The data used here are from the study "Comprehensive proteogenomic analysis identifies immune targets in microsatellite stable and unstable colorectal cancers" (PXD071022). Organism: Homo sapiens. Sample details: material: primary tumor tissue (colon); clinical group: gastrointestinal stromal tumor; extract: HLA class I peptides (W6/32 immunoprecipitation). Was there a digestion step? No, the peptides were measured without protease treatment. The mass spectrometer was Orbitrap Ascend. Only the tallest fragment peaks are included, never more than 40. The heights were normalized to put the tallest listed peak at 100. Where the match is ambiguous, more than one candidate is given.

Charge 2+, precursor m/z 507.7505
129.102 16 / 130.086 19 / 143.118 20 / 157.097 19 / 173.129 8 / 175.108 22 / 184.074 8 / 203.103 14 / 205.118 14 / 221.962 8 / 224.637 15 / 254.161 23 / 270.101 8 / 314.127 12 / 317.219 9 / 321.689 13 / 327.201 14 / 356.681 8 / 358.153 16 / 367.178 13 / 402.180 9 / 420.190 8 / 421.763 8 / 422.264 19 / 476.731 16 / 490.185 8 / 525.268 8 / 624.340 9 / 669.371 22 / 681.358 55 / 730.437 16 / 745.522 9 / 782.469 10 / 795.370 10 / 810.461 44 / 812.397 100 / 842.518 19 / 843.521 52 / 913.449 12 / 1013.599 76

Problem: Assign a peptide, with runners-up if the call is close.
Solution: TTMGVNTYK
Conf.: firm

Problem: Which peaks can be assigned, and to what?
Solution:
129.102  y1-H2O
130.086  y1-NH3
175.108  a2
203.103  b2
402.180  MGVN internal
525.268  y4
624.340  y5
681.358  y6
795.370  y7-NH3
812.397  y7
913.449  y8

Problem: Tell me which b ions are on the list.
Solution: b2.

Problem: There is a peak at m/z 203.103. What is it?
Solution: The peak at m/z 203.103 is b2: the first 2 residues (TT), charge 1+.

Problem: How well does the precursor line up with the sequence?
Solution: Referenced to the computed m/z of 507.7499, the error is +1.2 ppm.

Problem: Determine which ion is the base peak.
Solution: The annotation at m/z 812.397 is y7, which stands for the last 7 residues (MGVNTYK), charge 1+.